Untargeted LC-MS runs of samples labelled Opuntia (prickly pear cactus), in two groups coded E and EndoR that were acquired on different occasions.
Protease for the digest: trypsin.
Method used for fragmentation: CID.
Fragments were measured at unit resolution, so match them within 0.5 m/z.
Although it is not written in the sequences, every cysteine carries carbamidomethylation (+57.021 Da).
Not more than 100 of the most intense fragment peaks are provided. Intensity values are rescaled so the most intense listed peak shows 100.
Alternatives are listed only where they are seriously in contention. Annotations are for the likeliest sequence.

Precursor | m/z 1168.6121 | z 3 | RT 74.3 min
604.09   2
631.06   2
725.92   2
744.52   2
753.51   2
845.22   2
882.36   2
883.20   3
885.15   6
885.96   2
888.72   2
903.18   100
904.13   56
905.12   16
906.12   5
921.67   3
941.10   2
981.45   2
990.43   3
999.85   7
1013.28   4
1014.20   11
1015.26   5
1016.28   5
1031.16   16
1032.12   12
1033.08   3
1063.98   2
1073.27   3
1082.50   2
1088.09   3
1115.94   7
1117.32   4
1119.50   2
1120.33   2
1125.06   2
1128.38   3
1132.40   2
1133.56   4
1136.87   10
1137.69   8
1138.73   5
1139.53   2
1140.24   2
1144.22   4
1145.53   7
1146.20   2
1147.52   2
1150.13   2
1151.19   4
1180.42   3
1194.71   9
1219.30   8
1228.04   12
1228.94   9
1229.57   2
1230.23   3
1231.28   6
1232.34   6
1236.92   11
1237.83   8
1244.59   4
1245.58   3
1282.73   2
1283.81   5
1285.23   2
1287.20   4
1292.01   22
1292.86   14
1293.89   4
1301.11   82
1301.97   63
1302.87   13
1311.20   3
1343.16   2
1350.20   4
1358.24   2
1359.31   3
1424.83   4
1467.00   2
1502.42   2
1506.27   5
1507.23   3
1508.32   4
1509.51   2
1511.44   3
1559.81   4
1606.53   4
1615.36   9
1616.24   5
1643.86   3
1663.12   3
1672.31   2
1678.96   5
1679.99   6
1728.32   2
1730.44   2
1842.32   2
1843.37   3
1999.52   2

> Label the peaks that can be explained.
903.18,y9
1031.16,y20 2+
1146.20,y22 2+
1194.71,y23 2+
921.67,b18 2+
1236.92,b24 2+
1301.11,b25 2+
1615.36,b31 2+
1643.86,b32 2+
1228.04,b24-H2O 2+
1292.01,b25-H2O 2+
1136.87,b22 2+ or y22-H2O 2+
904.13,y9 iso1

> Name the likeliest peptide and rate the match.
GTITLSVTQSKPETGEVIGVFQSLQPSDTDLGAK, confident

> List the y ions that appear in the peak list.
y9, y20, y22 and y23.

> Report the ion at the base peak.
mz=903.18; ion=y9; description=the last 9 residues (PSDTDLGAK), charge 1+